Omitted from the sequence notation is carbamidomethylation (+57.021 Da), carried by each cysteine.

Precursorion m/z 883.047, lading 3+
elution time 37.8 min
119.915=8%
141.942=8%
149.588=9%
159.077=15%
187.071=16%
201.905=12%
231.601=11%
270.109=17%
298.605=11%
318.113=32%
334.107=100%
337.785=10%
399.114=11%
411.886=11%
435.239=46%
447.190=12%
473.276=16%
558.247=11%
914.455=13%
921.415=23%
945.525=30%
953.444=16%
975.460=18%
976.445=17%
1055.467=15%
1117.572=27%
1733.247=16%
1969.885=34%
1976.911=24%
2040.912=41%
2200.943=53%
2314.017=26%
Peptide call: DAM(+15.99)ICAGASGVSSCM(+15.99)GDSGGPLVCKK, probability 90%
PTMs: oxidation on M3 and oxidation on M15
Molecular formula: C103H175N31O40S5
Theoretical neutral mass: 2646.1216 Da
Labelled peaks: a2 (159.077) | b2 (187.071) | b3-CH4SO (270.109) | b3 (334.107) | y3 (435.239) | b4 (447.190) | y18²⁺ (921.415) | y9 (945.525) | y20-H2O²⁺ (976.445) | y11 (1117.572) | y20 (1969.885) | y21-CH4SO (1976.911) | y21 (2040.912) | y22 (2200.943) | y23 (2314.017)

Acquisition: enzyme=trypsin. The spectra were recorded with HCD fragmentation.